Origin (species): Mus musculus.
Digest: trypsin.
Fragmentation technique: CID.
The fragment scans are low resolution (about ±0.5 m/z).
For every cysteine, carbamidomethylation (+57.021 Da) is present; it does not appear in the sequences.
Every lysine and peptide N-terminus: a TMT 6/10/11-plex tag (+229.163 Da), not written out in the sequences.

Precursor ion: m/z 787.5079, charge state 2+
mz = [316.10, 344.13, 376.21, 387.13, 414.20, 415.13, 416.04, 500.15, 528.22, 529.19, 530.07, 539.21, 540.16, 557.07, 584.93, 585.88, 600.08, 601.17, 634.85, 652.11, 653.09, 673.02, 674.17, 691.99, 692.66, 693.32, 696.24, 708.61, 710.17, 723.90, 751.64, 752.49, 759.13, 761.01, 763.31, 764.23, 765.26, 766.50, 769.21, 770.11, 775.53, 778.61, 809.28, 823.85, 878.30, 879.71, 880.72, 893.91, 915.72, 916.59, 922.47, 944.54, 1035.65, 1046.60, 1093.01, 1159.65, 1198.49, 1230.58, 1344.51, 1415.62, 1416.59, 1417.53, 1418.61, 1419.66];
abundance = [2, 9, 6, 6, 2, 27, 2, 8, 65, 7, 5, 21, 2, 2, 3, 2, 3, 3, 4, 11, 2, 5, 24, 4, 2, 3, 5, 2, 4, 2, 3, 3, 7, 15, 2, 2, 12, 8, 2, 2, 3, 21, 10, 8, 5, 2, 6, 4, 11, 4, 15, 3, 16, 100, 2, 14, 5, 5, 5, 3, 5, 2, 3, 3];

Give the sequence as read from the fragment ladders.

The precursor sits at m/z 787.5079 with charge 2+, so the neutral mass is 1573.001 Da.

y series read C-terminus first; origin at water plus a proton (19.018):
y1 376.21: +357.19 = K(+229.16)
y2 539.21: +163.00 = Y
y4 765.26: +226.05 = a gap, perhaps E + P, or L/I + L/I
y? 1046.60: +281.34 = a gap of unknown composition
y? 1159.65: +113.05 = L/I
Beyond the last y ion, up to the whole peptide (MH+): 414.36 = a gap, perhaps A + N, or G + Q, after taking off the terminal +229.16

With a proton (1.007) as the starting point, the b ladder from the N-terminus reads:
b1 344.13: +343.12 = N with the terminal +229.16
b2 415.13: +71.00 = A
b3 528.22: +113.09 = L/I
b5 696.24: +168.02 = a gap, perhaps A + P
b6 809.28: +113.04 = L/I
b7 922.47: +113.19 = L/I
b8 1035.65: +113.18 = L/I
b9 1198.49: +162.84 = Y
Step from the last b ion to MH+ less water: 357.51 = K(+229.16)

Together the steps give NAL[gap 168.02]LLLYK, with each open stretch written as its mass. L = Leu or Ile.

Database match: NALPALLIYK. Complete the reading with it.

PA weighs 168.090, for the gap of 168.02.
Total: 1573.001 Da calculated, 1573.001 Da from the precursor.

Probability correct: 99%
Assignments: {"y7": 1046.60, "b3": 528.22, "b2": 415.13, "precursor-H2O++": 778.61, "y2": 539.21, "b8": 1035.65, "b7": 922.47, "y8": 1159.65, "y4": 765.26, "b6": 809.28, "b1": 344.13, "a3": 500.15, "b3 iso1": 529.19, "y1": 376.21, "a2": 387.13, "b5": 696.24, "b9": 1198.49, "b2 iso1": 416.04, "a1": 316.10, "y2 iso1": 540.16}